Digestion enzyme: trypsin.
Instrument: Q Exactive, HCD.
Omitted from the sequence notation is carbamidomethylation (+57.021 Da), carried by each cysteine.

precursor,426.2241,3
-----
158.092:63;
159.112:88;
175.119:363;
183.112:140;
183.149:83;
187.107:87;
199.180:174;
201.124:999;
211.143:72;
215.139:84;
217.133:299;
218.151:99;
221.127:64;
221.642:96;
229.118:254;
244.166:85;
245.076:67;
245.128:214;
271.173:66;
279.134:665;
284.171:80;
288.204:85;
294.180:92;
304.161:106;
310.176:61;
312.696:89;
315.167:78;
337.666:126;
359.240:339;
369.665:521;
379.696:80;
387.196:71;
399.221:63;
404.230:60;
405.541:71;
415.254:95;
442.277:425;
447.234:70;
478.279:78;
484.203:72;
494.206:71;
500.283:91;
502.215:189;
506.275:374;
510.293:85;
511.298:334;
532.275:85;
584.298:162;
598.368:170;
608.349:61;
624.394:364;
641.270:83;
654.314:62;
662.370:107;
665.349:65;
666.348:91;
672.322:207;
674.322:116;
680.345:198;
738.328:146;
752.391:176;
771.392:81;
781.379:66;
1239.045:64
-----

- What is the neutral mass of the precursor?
  From (m/z − 1.00728) × 3 we get 1275.650 Da.

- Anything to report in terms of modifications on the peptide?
  Yes. To be listed: oxidation on M8.

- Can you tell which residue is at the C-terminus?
  Arginine [R].

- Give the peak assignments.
  175.119 y1 +R, 288.204 y2 +L, 359.240 y3 +A, 506.275 y4 +M[Oxidation], 662.370 y6 +GV, 502.215 b4, 672.322 b6 +IG, 771.392 b7 +V, 158.092 y1-17, 271.173 y2-17, 442.277 y4-64, 245.128 y4-17(2+), 598.368 y6-64, 484.203 b4-18, 654.314 b6-18

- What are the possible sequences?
  KEDEIGVM[Oxidation]ALR - 0.99

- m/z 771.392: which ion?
  m/z 771.392 is b7: the first 7 residues (KEDEIGV), charge 1+.